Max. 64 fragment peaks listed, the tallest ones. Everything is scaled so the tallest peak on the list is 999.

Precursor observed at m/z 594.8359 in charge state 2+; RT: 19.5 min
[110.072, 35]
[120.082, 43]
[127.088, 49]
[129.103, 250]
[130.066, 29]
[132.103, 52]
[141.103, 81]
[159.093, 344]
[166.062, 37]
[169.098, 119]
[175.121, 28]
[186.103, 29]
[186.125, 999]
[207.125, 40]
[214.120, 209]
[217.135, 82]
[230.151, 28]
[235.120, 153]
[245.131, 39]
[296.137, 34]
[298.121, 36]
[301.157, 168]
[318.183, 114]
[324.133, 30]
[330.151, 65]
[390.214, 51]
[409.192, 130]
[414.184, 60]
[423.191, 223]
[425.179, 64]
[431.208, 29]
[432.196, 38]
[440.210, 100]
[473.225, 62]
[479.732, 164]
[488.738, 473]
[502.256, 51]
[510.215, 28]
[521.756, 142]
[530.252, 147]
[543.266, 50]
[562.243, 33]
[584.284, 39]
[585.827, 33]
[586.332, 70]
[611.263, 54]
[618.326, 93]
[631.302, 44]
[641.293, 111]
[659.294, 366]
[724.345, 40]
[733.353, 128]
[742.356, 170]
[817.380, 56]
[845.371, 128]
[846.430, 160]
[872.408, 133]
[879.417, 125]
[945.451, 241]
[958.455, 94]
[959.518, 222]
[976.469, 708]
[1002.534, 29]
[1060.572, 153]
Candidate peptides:
* KTLLDIDNTR (confidence 90%)
Modified residues: none
Calculated monoisotopic mass: 1187.6510 Da
Precursor mass error: +5.3 ppm
Explained intensity: 13%
Bond coverage: 7 of 9
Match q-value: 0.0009
From protein: Keratin, type I cytoskeletal 9 (KRT9, P35527)
Peptide ends: one end was not made by the enzyme
Matched peaks: 175.121 (y1 +R) | 390.214 (y3 +NT) | 618.326 (y5 +ID) | 733.353 (y6 +D) | 846.430 (y7 +L) | 959.518 (y8 +L) | 1060.572 (y9 +T) | 230.151 (b2 +KT) | 301.157 (y5-NH3²⁺) | 585.827 (p-H2O²⁺)

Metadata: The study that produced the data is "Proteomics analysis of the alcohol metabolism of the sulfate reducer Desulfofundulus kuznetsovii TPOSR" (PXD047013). Taxon: Desulfofundulus sp. TPOSR. Conditions of this sample: strain: TPOSR (DSM 110707); genome: GCF_011393055.1; material: cells; treatment: methanol (20 mM) as electron donor; time: mid-exponential phase. Digestion of the proteins employed trypsin. Instrument = Orbitrap Exploris 480; fragmentation = HCD.